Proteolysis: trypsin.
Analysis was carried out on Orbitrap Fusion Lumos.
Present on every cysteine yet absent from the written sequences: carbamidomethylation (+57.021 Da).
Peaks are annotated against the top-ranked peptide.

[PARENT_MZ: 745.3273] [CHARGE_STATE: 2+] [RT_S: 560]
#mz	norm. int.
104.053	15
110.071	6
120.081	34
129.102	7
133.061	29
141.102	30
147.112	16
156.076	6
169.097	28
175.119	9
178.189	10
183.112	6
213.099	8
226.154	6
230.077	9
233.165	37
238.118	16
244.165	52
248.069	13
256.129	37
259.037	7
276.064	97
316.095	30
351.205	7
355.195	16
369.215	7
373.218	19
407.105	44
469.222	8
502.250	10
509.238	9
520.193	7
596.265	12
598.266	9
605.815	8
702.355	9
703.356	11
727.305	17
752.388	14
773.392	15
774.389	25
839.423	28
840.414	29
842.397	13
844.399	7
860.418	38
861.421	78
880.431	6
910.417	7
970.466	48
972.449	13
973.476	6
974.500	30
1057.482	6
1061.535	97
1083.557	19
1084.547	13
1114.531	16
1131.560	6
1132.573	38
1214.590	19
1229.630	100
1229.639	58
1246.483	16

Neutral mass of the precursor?
That works out to 1488.640 Da: (m/z − 1.00728) × 2.

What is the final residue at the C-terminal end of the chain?
Lysine [K].

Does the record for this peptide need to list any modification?
Negative.

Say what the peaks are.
{"147.112": "y1", "244.165": "y2", "502.250": "y4", "752.388": "y6", "839.423": "y7", "970.466": "y8", "1083.557": "y9", "1214.590": "y10", "276.064": "b2", "407.105": "b3", "520.193": "b4", "1246.483": "b10", "129.102": "y1-H2O", "226.154": "y2-H2O", "355.195": "y3-H2O", "248.069": "a2", "469.222": "internal-LMSH", "509.238": "internal-HLEE", "104.053": "immonium M", "110.071": "immonium H"}

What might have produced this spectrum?
DCMLMSHLEEPK [99%]